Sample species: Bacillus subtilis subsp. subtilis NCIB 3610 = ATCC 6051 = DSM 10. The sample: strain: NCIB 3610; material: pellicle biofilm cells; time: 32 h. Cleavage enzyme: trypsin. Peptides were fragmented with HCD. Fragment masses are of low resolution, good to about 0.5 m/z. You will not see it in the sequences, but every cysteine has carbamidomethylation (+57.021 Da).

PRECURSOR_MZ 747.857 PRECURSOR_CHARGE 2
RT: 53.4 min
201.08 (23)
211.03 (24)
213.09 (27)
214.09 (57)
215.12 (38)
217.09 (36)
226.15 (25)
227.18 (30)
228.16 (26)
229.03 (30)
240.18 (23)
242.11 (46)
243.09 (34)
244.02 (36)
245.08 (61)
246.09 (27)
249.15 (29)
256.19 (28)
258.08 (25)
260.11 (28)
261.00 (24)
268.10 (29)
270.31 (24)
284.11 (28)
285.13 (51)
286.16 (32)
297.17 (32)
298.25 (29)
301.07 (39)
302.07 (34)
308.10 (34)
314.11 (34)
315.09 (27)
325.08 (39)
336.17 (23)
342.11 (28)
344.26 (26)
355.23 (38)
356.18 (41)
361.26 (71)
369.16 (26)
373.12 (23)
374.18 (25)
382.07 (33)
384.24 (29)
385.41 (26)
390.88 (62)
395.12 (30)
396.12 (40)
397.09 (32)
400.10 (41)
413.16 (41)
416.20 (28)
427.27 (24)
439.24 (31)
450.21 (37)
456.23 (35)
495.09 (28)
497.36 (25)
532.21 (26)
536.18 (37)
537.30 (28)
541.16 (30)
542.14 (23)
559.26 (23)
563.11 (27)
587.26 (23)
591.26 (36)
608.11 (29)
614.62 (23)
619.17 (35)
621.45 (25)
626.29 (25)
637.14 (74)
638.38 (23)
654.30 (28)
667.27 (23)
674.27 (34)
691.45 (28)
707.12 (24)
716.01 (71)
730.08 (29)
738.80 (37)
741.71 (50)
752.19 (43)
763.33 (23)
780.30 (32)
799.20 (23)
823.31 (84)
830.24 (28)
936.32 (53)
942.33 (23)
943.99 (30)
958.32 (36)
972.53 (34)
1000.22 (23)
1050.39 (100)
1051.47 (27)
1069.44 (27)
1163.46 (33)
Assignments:
1050.39,y8
823.31,y6
637.14,y4
245.08,b2
936.32,y7
752.19,y5
738.80,p-18^2
217.09,a2
674.27,y11^2
1163.46,y9
541.16,b5-18
654.30,b6-18
1051.47,y8 iso1
559.26,b5
Match: M[+15.9949]PSLNLADFEWR
Posterior probability: 99%
Molecular formula: C67H99N17O20S
Matched intensity: 20%
Cleavages seen: 8 of 11
Taxon: Bacillus subtilis
Neutral mass: 1493.699 Da